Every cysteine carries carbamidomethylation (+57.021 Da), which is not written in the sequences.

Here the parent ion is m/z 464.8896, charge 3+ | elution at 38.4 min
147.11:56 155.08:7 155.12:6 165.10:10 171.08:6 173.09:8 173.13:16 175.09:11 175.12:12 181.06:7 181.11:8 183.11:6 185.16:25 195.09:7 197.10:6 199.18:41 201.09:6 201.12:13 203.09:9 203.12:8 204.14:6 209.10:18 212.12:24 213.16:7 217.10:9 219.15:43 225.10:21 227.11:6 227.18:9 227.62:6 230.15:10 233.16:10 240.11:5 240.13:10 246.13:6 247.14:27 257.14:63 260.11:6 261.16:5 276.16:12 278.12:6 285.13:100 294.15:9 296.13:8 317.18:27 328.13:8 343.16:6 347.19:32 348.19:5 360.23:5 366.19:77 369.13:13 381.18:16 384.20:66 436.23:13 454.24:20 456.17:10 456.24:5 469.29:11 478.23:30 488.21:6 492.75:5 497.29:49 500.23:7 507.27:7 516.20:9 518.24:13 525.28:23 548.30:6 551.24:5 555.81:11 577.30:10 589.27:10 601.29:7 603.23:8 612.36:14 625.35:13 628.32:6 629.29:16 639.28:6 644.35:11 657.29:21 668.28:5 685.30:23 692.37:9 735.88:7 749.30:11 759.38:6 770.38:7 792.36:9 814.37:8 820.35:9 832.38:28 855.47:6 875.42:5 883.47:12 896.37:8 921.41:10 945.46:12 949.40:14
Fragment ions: 285.13 -> b2; 366.19 -> b3-H2O; 384.20 -> b3; 257.14 -> a2; 147.11 -> y1; 497.29 -> b4; 832.38 -> y7-CH4SO; 317.18 -> y3-CH4SO; 525.28 -> y5-CH4SO; 685.30 -> y6-CH4SO; 454.24 -> y4-CH4SO; 381.18 -> y3; 518.24 -> y4; 369.13 -> int(CAH); 945.46 -> y8-CH4SO; 644.35 -> b5; 469.29 -> a4; 749.30 -> y6; 230.15 -> y2-CH4SO; 589.27 -> y5; 456.17 -> int(CAHS); 294.15 -> y2; 516.20 -> int(FCAH); 296.13 -> int(AHS); 896.37 -> y7; 278.12 -> int(AHS-H2O); 875.42 -> b7; 360.23 -> int(FVI)
Interpretation: HFVIFCAHSM[+15.9949]K, 0.99
Molecular formula: C63H93N17O15S2
Precursor mass error: -0.6 ppm
Matched intensity: 47%
Measured neutral mass: 1391.647 Da

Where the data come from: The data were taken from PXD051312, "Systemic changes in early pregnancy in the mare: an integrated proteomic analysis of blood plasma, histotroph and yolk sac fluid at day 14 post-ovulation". Organism(s): Equus caballus. The study examines systemic proteome changes in early equine pregnancy by comparing blood plasma from pregnant and non-pregnant Thoroughbred mares at day 14 after ovulation. Plasma results were aligned with proteomes of uterine fluid (histotroph) and conceptus yolk sac fluid from 14-day pregnant mares. enzyme=trypsin. Fragmentation method: HCD.